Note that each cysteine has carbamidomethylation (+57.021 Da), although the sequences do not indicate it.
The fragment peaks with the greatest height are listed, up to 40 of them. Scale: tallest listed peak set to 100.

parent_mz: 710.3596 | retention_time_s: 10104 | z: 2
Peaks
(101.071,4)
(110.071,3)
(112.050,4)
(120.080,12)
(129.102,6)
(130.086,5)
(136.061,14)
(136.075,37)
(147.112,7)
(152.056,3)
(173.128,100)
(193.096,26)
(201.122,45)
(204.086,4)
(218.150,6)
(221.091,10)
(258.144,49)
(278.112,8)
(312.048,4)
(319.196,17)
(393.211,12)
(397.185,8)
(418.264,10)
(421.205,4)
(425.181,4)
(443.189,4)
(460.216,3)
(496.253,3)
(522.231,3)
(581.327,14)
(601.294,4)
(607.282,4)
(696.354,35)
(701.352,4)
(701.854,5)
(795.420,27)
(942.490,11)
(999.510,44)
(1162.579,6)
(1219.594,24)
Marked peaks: y1 147.112, y2 218.150, y3 319.196, y4 418.264, y5 581.327, y6 696.354, y7 795.420, y8 942.490, y9 999.510, y10 1162.579, y11 1219.594, b2 201.122, b3 258.144, b4 421.205, y1-H2O 129.102, y1-NH3 130.086, y11-H2O++ 601.294, b5-H2O 460.216, b6-H2O 607.282, a2 173.128, a4 393.211, prec-H2O++ 701.352, int(GY-CO) 193.096, int(GY) 221.091, int(GYG) 278.112, int(GYGF) 425.181, F immonium 120.080, Y immonium 136.075, prec-H2O++ iso1 701.854
Call: SLGYGFVN[+0.9840]YVTAK (near certain, 99%)
Bond coverage: 11 of 12; Protein match: ELAV-like protein 1 (ELAVL1, Q15717); Protein positions: 60-72; Neutral mass: 1418.705 Da; Order not fixed by the main ion series: S1-L2

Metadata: Derived from Homo sapiens. Recorded for this sample: strain: K562; material: nuclei; treatment: UV crosslinking; dose: 0.4 J/cm2 UVC; extract: serial poly(A) RNA interactome capture; method: nanoLC-MS/MS Q Exactive Plus, data-dependent; fraction: strong anion exchange pH 8. Fragment ions were generated by HCD.